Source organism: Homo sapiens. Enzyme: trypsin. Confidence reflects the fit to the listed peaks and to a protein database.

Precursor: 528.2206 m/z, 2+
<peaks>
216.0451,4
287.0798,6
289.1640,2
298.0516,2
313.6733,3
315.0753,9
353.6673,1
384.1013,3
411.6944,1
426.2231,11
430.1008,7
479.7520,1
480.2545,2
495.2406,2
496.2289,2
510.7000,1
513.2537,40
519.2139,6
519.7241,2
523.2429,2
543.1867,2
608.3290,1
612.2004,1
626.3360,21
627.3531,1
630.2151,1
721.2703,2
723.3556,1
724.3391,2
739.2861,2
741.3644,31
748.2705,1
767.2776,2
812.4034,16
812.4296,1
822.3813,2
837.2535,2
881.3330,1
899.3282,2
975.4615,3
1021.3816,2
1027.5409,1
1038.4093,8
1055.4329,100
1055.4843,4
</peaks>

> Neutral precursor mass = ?
1054.427 Da = 2 × (m/z − 1.00728).

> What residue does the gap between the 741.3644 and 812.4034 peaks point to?
Gap 71.0390: alanine (A), residue mass 71.0371.

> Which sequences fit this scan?
#1 Y[+79.9663]ADLSHNR, 0.99

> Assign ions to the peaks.
mz,ion
216.0451,a1
287.0798,a2
289.1640,y2
313.6733,y5^2
315.0753,b2
426.2231,y3
430.1008,b3
495.2406,y4-H2O
496.2289,y4-NH3
513.2537,y4
519.2139,precursor-H2O^2
543.1867,b4
608.3290,y5-H2O
612.2004,b5-H2O
626.3360,y5
630.2151,b5
723.3556,y6-H2O
724.3391,y6-NH3
739.2861,a6
741.3644,y6
767.2776,b6
812.4034,y7
881.3330,b7
1055.4329,precursor

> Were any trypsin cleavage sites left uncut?
There are none.

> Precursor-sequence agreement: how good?
Calculated m/z: 528.2189; error: +3.1 ppm.

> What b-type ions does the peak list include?
b2, b3, b4, b5, b6 and b7.

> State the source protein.
Arginine--tRNA ligase, cytoplasmic (RARS1, P54136), residues 505 to 512.